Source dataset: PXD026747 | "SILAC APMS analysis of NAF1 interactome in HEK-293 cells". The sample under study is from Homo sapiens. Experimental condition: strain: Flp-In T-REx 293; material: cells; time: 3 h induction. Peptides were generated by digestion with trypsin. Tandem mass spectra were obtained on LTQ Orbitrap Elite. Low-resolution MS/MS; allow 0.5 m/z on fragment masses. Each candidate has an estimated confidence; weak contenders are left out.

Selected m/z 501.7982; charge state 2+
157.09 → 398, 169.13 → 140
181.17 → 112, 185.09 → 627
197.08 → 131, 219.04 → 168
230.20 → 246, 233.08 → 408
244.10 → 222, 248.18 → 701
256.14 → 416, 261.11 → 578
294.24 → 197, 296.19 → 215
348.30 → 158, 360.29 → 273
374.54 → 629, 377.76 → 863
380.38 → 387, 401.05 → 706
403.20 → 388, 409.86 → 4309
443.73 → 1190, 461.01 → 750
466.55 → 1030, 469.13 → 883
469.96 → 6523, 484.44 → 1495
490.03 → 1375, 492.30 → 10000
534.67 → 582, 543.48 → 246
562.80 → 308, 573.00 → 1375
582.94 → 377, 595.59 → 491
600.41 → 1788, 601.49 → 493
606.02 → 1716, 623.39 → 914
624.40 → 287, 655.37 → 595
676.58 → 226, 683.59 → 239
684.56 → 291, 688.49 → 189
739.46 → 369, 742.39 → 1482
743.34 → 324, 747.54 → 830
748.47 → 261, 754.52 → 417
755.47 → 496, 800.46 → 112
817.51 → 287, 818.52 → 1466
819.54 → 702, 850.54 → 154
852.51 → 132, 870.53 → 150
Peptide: ALAM[+15.9949]GYK[+4.0251]PK[+4.0251]
Match confidence: confident
Elemental formula: C45H67[2H]8N11O12S
Precursor mass error: -0.1 ppm
Matched intensity: 49%
Bond coverage: 8 of 8
Protein's organism: Homo sapiens
Observed mass: 1001.582 Da
Fragment matches:
m/z 157.09: a_2
m/z 185.09: b_2
m/z 230.20: y_2-18
m/z 248.18: y_2
m/z 256.14: b_3
m/z 380.38: y_3
m/z 403.20: b_4
m/z 409.86: y_7^2
m/z 466.55: y_8^2
m/z 492.30: prec-18^2
m/z 543.48: y_4
m/z 600.41: y_5
m/z 601.49: y_5+i
m/z 623.39: b_6
m/z 624.40: b_6+i
m/z 747.54: y_6
m/z 748.47: y_6+i
m/z 755.47: b_7
m/z 818.52: y_7
m/z 819.54: y_7+i
m/z 852.51: b_8